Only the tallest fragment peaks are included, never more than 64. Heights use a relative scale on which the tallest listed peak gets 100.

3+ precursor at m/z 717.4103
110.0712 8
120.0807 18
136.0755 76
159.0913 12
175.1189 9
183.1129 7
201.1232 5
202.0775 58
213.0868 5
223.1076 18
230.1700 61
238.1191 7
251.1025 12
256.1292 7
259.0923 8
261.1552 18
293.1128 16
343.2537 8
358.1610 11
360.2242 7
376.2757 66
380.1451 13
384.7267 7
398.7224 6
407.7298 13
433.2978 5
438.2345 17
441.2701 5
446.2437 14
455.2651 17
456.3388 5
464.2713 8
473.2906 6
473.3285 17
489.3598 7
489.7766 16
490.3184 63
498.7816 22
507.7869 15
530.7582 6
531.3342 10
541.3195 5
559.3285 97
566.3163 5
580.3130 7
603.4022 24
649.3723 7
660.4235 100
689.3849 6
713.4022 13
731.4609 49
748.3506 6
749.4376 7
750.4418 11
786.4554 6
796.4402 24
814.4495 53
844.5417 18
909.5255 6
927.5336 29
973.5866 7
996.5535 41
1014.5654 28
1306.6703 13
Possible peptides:
1) [TMT6plex]-ESIPGTISYELAGLNK[TMT6plex] (80%)
2) [TMT6plex]-ETVPGTISYELAGLNK[TMT6plex] (20%)
Assigned peaks for the leading candidate: y1 376.28, y2 490.32, y3 603.40, y4 660.42, y5 731.46, y6 844.54, y7 973.59, y13^2+ 796.44, b2 446.24, b3 559.33, b5 713.40, b6 814.45, b7 927.53, b8 1014.57, b10 1306.67, y2-17 473.29, b3-18 541.32, b7-18 909.53, b8-18 996.55, a3 531.33, a6 786.46, SI-18 internal 183.11, SI internal 201.12, SY-28 internal 223.11, PGT-18 internal 238.12, SY internal 251.10, PGT internal 256.13, YE internal 293.11, SYE internal 380.15, immonium Y 136.08, tag ion 230.17

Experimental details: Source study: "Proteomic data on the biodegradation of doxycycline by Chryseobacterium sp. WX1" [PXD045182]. The sample was sourced from Chryseobacterium sp. P567. Sample details: strain: WX1; material: cells; time: 24 h; medium: doxycycline degradation medium. Protease: trypsin. Tandem mass spectra were obtained on Orbitrap Exploris 480 by means of HCD fragmentation.